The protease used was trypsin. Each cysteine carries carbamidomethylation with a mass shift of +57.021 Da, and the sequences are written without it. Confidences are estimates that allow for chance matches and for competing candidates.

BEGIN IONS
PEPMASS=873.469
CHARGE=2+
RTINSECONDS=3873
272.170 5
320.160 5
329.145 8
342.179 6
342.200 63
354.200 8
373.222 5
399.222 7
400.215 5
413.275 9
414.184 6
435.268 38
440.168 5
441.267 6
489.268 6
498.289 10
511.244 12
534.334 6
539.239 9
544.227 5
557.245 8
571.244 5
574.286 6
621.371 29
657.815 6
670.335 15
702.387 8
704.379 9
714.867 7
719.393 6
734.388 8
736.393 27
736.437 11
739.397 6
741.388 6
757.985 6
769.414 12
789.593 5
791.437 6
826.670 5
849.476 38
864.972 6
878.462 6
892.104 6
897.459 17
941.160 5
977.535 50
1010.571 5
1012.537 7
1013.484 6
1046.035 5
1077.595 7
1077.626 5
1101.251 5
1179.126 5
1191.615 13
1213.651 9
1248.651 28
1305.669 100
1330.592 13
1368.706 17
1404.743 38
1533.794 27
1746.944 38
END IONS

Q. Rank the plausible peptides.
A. {"LVEVGGDVQLDSVRIF": "99%"}

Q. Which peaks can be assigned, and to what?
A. y3 435.268 | y4 534.334 | y5 621.371 | y6 736.393 | y7 849.476 | y8 977.535 | y8^2 489.268 | y11 1248.651 | y12 1305.669 | y13 1404.743 | b3 342.200 | b4 441.267 | b5 498.289 | b7 670.335 | b9 897.459 | b14^2 734.388 | a4 413.275 | internal VGGD 329.145

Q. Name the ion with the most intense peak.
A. The ion y12 accounts for m/z 1305.669: the last 12 residues (GGDVQLDSVRIF), charge 1+.

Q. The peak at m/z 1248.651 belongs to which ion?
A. m/z 1248.651, ion y11, the last 11 residues (GDVQLDSVRIF), charge 1+.

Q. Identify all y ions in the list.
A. y3, y4, y5, y6, y7, y8, y11, y12 and y13.